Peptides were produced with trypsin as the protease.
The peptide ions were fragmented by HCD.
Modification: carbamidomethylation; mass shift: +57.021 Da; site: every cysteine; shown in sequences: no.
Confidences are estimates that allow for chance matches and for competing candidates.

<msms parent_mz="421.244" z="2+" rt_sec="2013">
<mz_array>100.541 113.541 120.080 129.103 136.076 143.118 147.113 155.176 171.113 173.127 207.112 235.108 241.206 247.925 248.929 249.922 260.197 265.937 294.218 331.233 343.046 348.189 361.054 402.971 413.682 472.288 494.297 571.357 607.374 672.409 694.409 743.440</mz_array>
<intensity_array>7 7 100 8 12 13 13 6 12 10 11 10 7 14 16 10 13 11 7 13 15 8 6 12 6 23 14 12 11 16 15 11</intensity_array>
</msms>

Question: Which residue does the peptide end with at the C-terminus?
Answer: Lysine (K).

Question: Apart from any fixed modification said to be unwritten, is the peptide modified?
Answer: The answer is no.

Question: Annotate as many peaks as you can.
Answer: y1 147.113, y2 260.197, y3 331.233, y4 494.297, y5 607.374, y6 694.409, b2 235.108, b3 348.189, y1-H2O 129.103, a2 207.112, immonium F 120.080, immonium Y 136.076

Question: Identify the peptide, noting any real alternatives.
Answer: FSIYALK [almost certain]

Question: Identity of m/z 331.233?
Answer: At m/z 331.233: y3, corresponding to the last 3 residues (ALK), charge 1+.

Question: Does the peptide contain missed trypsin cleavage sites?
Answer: The peptide contains none.

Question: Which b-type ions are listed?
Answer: b2 and b3.

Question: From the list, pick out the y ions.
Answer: y1, y2, y3, y4, y5 and y6.